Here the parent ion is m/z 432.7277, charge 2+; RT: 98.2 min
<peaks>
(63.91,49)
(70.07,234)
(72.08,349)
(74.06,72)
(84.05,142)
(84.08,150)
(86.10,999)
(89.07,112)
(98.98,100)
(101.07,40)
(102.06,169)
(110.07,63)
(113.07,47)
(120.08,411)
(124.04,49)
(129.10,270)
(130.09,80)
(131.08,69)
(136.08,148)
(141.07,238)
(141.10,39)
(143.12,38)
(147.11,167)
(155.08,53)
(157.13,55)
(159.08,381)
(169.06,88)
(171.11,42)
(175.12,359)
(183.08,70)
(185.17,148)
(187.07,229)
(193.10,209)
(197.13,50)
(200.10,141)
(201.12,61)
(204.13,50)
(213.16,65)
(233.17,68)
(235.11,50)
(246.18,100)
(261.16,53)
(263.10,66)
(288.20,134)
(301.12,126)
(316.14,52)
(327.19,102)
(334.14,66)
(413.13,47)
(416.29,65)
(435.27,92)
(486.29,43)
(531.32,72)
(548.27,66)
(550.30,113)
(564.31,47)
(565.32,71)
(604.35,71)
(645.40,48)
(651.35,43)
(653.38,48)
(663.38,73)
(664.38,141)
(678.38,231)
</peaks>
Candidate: GEFDAVVK
Est. probability: 98%
Share of listed intensity explained: 37%
Precursor neutral mass: 863.441 Da
Residues whose order the peaks leave open: G1-E2, A5-V6
Fragment annotation:
| m/z | ion |
|---|---|
| 72.08 | imm. V |
| 84.05 | imm. E-H2O |
| 84.08 | imm. K-NH3 |
| 102.06 | imm. E |
| 120.08 | imm. F |
| 129.10 | y1-H2O |
| 130.09 | y1-NH3 |
| 147.11 | y1 |
| 159.08 | a2 |
| 169.06 | b2-H2O |
| 187.07 | b2 |
| 246.18 | y2 |
| 334.14 | b3 |
| 416.29 | y4 |
| 531.32 | y5 |
| 678.38 | y6 |

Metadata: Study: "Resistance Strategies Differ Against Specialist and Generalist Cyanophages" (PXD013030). The sample was digested using trypsin. These are HCD spectra acquired on Q Exactive.